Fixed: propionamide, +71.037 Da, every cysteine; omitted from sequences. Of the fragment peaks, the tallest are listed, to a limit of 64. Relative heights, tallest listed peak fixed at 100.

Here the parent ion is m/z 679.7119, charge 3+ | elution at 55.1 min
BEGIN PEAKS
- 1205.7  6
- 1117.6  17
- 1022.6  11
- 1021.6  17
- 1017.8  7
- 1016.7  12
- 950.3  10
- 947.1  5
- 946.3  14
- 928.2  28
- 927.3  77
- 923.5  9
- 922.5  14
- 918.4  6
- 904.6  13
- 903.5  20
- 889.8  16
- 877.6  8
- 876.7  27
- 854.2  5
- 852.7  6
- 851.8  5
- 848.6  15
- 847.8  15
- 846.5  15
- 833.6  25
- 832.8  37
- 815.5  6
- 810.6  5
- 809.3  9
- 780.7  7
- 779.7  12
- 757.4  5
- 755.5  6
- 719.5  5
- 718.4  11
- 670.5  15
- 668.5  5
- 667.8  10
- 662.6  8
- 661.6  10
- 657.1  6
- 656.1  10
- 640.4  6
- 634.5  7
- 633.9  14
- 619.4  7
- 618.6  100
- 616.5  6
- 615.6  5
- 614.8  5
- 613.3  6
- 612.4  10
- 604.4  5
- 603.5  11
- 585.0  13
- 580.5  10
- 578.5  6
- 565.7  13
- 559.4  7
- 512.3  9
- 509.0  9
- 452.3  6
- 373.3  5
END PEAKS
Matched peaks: 373.3 y(3), 509.0 y(9)++, 565.7 y(15)+++, 585.0 y(16)+++, 603.5 b(12)++, 616.5 y(5), 618.6 y(17)+++, 656.1 y(18)+++, 779.7 y(14)++, 809.3 b(8), 815.5 y(7)-NH3, 832.8 b(16)++ or y(7), 876.7 y(16)++, 889.8 b(17)++, 903.5 y(8), 904.6 y(8) 13C, 922.5 b(9), 923.5 b(9) 13C, 927.3 y(17)++, 946.3 b(18)++, 1016.7 y(9), 1017.8 y(9) 13C, 1021.6 b(10), 1022.6 b(10) 13C, 1205.7 b(12)
Candidate: AITGHDVDIVLASEKDIIK
How sure: almost certain, 99%
Mods: none
Matched intensity: 57%
Bond coverage: 14 of 18
Observed mass: 2036.114 Da

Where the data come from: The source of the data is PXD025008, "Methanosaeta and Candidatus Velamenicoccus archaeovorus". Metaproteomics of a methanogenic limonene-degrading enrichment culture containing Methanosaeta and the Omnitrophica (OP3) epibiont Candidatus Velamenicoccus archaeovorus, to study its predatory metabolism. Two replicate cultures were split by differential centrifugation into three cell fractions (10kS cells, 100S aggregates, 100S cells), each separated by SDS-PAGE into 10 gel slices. Sample conditions: run type: fraction series; organism: Methanosaeta and Candidatus Velamenicoccus archaeovorus (enrichment culture); material: cells; medium: methanogenic medium with limonene as carbon source; extract: 10 000 S pellet (10kS cells); fraction: gel slice 04. The digest was prepared with trypsin. Acquisition details: instrument LTQ Orbitrap Velos, fragmentation CID. Fragment tolerance: 0.5 m/z.